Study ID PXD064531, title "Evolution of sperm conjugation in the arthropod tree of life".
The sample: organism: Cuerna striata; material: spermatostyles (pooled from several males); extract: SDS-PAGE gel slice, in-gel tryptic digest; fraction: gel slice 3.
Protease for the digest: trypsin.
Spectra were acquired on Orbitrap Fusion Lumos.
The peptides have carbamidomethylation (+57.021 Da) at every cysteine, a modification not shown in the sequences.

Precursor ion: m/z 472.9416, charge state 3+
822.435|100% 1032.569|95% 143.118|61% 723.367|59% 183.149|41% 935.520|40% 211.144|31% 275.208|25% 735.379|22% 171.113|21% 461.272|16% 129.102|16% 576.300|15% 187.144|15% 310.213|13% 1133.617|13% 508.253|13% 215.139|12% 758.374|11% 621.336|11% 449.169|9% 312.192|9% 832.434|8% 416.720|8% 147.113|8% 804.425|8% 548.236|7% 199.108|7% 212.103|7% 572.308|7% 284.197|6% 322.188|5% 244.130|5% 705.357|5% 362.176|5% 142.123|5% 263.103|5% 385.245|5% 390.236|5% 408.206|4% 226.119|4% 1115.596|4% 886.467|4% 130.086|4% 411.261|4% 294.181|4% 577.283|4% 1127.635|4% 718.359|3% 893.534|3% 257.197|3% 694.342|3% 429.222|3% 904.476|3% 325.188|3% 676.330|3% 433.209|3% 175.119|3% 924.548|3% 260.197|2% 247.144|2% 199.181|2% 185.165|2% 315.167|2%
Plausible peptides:
- GLITPIVFDADKK: very strong, 99%
Chemical formula: C66H109N15O19; Theoretical neutral mass: 1415.8024 Da; Error: +0.4 ppm; Explained intensity: 81%; Protein: Acetyltransferase component of pyruvate dehydrogenase complex (g.26865, A0A1B6FFH6)
Fragment annotation: 129.10 (y1-H2O) | 130.09 (y1-NH3) | 143.12 (a2) | 147.11 (y1) | 171.11 (b2) | 183.15 (int. PI-CO) | 187.14 (int. IT-CO) | 199.11 (int. TP) | 211.14 (int. PI) | 215.14 (int. IT) | 244.13 (int. DK) | 247.14 (int. VF) | 257.20 (y2-H2O) | 263.10 (int. FD) | 275.21 (y2) | 284.20 (b3) | 294.18 (int. ITP-H2O) | 310.21 (int. PIV) | 312.19 (int. ITP) | 315.17 (int. ADK) | 385.25 (b4) | 390.24 (y3) | 411.26 (int. TPIV) | 433.21 (int. VFDA) | 449.17 (int. FDAD) | 461.27 (y4) | 572.31 (int. PIVFD) | 576.30 (y5) | 705.36 (y6-H2O) | 723.37 (y6) | 804.43 (y7-H2O) | 822.44 (y7) | 935.52 (y8) | 1032.57 (y9) | 1133.62 (y10)